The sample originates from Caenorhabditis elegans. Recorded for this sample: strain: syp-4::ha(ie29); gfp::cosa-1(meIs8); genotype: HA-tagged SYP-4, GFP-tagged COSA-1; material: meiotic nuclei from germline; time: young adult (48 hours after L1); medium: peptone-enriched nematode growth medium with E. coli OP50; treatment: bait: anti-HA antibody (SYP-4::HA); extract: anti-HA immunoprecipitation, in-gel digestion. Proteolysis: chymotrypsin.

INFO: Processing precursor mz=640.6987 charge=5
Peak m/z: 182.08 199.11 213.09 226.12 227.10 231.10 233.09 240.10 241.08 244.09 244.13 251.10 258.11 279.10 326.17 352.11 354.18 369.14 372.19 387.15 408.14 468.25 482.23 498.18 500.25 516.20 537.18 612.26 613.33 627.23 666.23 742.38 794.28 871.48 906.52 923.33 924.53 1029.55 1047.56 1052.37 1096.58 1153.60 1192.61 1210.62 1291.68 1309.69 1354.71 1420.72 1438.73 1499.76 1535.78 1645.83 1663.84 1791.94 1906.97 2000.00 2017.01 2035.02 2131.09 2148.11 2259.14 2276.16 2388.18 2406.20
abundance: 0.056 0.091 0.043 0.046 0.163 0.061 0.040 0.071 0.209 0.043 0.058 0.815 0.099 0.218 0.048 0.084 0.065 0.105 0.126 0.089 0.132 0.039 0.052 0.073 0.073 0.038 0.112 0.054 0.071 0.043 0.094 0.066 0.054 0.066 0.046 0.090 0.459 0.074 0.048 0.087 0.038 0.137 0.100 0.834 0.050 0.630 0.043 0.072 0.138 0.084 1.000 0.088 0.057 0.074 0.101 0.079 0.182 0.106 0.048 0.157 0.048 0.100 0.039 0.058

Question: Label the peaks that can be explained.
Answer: 182.08 is y_1; 199.11 is internal PE-CO; 226.12 is internal QP; 227.10 is internal PE; 240.10 is internal EQ-H2O; 244.09 is internal QD; 244.13 is internal DK; 251.10 is a_2; 258.11 is internal EQ; 279.10 is b_2; 326.17 is internal PEV; 369.14 is internal EEQ-H2O; 372.19 is internal QDK; 387.15 is internal EEQ; 408.14 is b_3; 468.25 is y_4; 500.25 is internal QDKQ; 516.20 is internal EEEQ; 537.18 is b_4; 666.23 is b_5; 794.28 is b_6; 906.52 is y_8-H2O; 923.33 is b_7; 924.53 is y_8; 1052.37 is b_8; 1096.58 is y_10; 1153.60 is y_11; 1192.61 is y_12-H2O; 1210.62 is y_12; 1291.68 is y_13-H2O; 1309.69 is y_13; 1420.72 is y_14-H2O; 1438.73 is y_14; 1535.78 is y_15; 1645.83 is y_16-H2O; 1663.84 is y_16; 1791.94 is y_17; 1906.97 is y_18; 2017.01 is y_19-H2O; 2035.02 is y_19; 2131.09 is y_20-NH3; 2148.11 is y_20; 2259.14 is y_21-H2O; 2388.18 is y_22-H2O; 2406.20 is y_22

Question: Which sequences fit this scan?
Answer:
- DYEEEQEEIQDKQPEVGGGDARKTKGTY (99%)

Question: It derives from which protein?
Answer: Spliceosome RNA helicase DDX39B homolog (hel-1, Q18212), residues 8 to 35.

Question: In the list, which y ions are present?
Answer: y1, y4, y8, y10, y11, y12, y13, y14, y15, y16, y17, y18, y19, y20 and y22.